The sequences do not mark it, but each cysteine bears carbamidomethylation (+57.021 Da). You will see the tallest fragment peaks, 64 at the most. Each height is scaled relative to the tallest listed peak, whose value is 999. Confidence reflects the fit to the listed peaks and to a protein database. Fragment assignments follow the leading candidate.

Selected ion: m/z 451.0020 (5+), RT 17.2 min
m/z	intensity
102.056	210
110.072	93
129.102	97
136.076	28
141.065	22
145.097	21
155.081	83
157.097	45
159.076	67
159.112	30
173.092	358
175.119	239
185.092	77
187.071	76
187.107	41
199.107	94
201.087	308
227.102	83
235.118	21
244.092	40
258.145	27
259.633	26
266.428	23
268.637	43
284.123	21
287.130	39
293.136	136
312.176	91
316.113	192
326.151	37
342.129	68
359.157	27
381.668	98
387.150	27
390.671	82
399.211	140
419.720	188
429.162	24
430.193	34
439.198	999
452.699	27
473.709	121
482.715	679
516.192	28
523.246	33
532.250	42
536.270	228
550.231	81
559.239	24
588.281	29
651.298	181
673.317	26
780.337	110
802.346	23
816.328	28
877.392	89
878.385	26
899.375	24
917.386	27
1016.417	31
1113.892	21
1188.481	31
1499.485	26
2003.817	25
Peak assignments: y1 at 175.119; y2 at 312.176; y3 at 399.211; y4 at 536.270; y4^2 at 268.637; y5 at 651.298; y5^2 at 326.151; y6 at 780.337; y6^2 at 390.671; y7 at 877.392; y7^2 at 439.198; y7^3 at 293.136; y8^2 at 482.715; y9^2 at 532.250; b2 at 201.087; b3 at 316.113; b4 at 387.150; b5 at 516.192; b9 at 1016.417; b10^2 at 559.239; y4-H2O^2 at 259.633; y6-H2O^2 at 381.668; y7-H2O^2 at 430.193; y8-H2O^2 at 473.709; y9-H2O^2 at 523.246; b10-H2O^2 at 550.231; a2 at 173.092; a4 at 359.157; internal SP-CO at 157.097; internal DA-CO at 159.076; internal VS-CO at 159.112; internal SP at 185.092; internal DA at 187.071; internal VS at 187.107; internal PE-CO at 199.107; internal PE at 227.102; internal EN at 244.092; internal EK at 258.145; internal PED at 342.129; internal SPED at 429.162; Imm-E at 102.056; Imm-H at 110.072
Rank 1: AEDAENEKETAVSPEDHSHR, secure
Elemental formula: C90H139N29O39 | Precursor mass error: -2.2 ppm | Share of listed intensity explained: 86% | Bonds covered: 15 of 19 | Precursor neutral mass: 2249.974 Da | Stretches of unproven order: A1-E2, N6-E9

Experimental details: The sample was sourced from Macaca mulatta. Recorded for this sample: material: cerebrospinal fluid. For digestion, trypsin was used. The fragmentation method was HCD, and the measurements were made on Q Exactive.